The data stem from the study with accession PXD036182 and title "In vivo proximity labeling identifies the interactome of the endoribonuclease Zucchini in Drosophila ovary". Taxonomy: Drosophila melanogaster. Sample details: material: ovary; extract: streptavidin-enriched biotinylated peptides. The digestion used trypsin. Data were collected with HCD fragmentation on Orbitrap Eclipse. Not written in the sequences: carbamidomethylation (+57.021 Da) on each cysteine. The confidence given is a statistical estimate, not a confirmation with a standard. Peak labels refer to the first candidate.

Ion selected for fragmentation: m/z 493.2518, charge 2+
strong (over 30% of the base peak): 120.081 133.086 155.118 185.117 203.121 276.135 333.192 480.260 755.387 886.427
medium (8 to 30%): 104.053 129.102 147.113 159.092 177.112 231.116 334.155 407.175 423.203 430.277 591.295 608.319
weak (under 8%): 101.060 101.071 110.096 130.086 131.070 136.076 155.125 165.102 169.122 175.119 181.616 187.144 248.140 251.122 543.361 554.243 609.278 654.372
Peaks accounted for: 147.113 [y(1) +K] | 333.192 [y(2) +W] | 480.260 [y(3) +F] | 608.319 [y(4) +Q] | 755.387 [y(5) +F] | 886.427 [y(6) +M] | 231.116 [b(2) +VM] | 129.102 [y(1)-H2O] | 130.086 [y(1)-NH3] | 591.295 [y(4)-NH3] | 203.121 [a(2)] | 248.140 [internal FQ-CO] | 276.135 [internal FQ] | 334.155 [internal FW] | 407.175 [internal MFQ] | 423.203 [internal FQF] | 554.243 [internal MFQF] | 609.278 [internal FQFW] | 101.071 [imm. Q] | 104.053 [imm. M] | 120.081 [imm. F] | 159.092 [imm. W]
Proposed peptides:
1) VMFQFWK - 99%
Formula: C50H68N10O9S
Error: -0.1 ppm
Bond coverage: 6 of 6
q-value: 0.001